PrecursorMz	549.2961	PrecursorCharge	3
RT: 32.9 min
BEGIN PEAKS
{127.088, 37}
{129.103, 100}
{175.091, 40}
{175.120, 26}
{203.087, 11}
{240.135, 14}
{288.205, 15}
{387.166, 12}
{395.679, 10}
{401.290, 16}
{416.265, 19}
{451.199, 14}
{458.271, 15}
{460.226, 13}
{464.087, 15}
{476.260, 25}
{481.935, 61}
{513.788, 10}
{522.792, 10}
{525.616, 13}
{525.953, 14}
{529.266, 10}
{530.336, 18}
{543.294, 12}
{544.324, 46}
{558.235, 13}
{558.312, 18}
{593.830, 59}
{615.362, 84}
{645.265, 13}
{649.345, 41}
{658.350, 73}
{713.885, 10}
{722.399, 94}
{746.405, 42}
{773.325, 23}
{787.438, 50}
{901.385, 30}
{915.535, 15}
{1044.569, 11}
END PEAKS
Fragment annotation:
y1	175.12
y2	288.21
y3	401.29
y4	530.34
y6	787.44
y7	915.54
y7++	458.27
y8	1044.57
y8++	522.79
y9++	558.31
y10++	593.83
y11++	658.35
y12++	722.40
y12+++	481.94
y13+++	525.62
b2	203.09
b4	460.23
y8-H2O++	513.79
y11-H2O++	649.35
y12-NH3++	713.89
a2	175.09
p-H2O+++	543.29
y13+++ 13C	525.95
Proposed peptide: AMKEAAEKEQELLR - 0.99
PTMs: none; Molecular formula: C69H120N20O24S; Monoisotopic mass: 1644.8505 Da; Precursor error: +9.7 ppm; Cleavages seen: 12 of 13; Protein match: Guanylate-binding protein 4 (GBP4, Q96PP9); Organism: Homo sapiens; Observed mass: 1644.866 Da; Residues the ladder does not order: E9-Q10
Probable co-eluting peptide: AADHYSQQMAQQLR/3 at m/z 549.60, with y3 416.27, y4 544.32, b5 558.24, y5 615.36, b6 645.27, y6 746.41, b7 773.33, b8 901.39

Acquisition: The sample was obtained from Homo sapiens. The peptides result from digestion with trypsin. How were the ions fragmented? By HCD.